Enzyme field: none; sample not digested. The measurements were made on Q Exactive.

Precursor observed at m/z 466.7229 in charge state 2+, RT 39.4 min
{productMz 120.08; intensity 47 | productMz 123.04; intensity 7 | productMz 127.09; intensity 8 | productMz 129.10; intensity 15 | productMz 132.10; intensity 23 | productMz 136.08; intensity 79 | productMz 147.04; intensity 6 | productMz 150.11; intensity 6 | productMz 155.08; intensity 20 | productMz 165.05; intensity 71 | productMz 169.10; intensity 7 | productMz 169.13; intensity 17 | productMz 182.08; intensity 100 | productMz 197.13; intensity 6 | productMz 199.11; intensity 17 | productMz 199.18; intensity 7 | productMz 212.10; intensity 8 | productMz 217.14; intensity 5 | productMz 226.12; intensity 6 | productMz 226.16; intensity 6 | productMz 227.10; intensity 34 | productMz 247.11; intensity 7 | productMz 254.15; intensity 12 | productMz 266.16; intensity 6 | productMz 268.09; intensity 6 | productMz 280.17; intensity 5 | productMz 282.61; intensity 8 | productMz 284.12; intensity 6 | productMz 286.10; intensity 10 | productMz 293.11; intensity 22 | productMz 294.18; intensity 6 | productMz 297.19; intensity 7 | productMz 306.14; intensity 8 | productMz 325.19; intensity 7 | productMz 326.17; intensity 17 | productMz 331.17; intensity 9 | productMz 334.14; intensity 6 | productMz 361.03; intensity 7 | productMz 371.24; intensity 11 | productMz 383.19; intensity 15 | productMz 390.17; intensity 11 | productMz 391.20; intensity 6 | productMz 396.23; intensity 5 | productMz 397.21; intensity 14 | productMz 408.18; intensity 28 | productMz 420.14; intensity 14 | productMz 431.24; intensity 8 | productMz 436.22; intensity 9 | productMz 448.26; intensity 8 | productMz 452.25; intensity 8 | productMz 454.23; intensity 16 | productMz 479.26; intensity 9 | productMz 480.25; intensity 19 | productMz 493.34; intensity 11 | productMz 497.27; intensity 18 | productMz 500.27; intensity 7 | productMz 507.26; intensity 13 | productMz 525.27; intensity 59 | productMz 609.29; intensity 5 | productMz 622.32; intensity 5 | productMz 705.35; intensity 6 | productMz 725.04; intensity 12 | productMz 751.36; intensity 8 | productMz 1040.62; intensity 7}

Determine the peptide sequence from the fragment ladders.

Precursor (2+) at m/z 466.7229: neutral mass 931.431 Da.

Take a proton (1.007) as the start and read the b series from the N-terminus:
b2 155.08: +154.07 = a gap consistent with G + P
b3 254.15: +99.07 = V
b4 383.19: +129.04 = E
b5 454.23: +71.04 = A
b6 525.27: +71.04 = A
b7 622.32: +97.05 = P
b8 751.36: +129.04 = E
Between the last b ion and the whole peptide (MH+ - H2O): 163.07 = Y

That gives [154.07 Da]VEAAPEY; these steps do not settle the rest.

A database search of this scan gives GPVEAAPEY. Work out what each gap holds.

GP accounts for the 154.07 gap (calc. 154.074).
Peptide mass: 931.429 Da (calculated).

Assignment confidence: almost certain
Assigned peaks: 127.09 = a2, 136.08 = immonium Y, 155.08 = b2, 169.10 = internal-AP, 169.13 = internal-PV-CO, 182.08 = y1, 197.13 = internal-PV, 199.11 = internal-PE-CO, 226.16 = a3, 227.10 = internal-PE, 254.15 = b3, 293.11 = y2-H2O, 326.17 = internal-PVE, 383.19 = b4, 390.17 = y3-H2O, 397.21 = internal-PVEA, 408.18 = y3, 436.22 = b5-H2O, 454.23 = b5, 497.27 = a6, 507.26 = b6-H2O, 525.27 = b6, 622.32 = b7, 751.36 = b8